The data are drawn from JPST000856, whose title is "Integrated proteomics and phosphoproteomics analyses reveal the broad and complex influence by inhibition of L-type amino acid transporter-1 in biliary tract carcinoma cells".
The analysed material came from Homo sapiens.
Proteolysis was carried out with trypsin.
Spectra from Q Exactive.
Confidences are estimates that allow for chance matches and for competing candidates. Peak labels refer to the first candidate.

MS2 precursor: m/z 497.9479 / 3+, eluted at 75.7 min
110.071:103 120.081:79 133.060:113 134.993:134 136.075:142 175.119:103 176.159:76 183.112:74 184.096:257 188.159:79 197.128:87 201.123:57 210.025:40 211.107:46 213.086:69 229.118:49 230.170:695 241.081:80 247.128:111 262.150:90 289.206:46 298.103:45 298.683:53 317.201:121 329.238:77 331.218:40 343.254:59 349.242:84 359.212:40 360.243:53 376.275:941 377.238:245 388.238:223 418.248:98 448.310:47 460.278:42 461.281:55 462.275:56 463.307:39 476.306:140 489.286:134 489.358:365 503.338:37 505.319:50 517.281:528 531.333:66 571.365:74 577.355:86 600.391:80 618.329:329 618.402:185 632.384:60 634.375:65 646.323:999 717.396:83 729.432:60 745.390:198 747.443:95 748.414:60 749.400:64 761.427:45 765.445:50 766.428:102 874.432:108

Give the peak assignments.
376.275 = y(1), 489.358 = y(2), 618.402 = y(3), 747.443 = y(4), 317.201 = b(1), 388.238 = b(2), 517.281 = b(3), 646.323 = b(4), 745.390 = b(5), 874.432 = b(6), 600.391 = y(3)-H2O, 729.432 = y(4)-H2O, 289.206 = a(1), 360.243 = a(2), 489.286 = a(3), 618.329 = a(4), 717.396 = a(5), 201.123 = int(EV-CO), 211.107 = int(EV-H2O), 229.118 = int(EV), 230.170 = cleaved tag

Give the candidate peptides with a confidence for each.
[TMT6plex]-SAEEVEEIK[TMT6plex]
Posterior probability: 99%
Competing matches: none found

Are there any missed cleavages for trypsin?
None.

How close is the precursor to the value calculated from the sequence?
That is an error of -1.0 ppm, since the calculated m/z is 497.9484.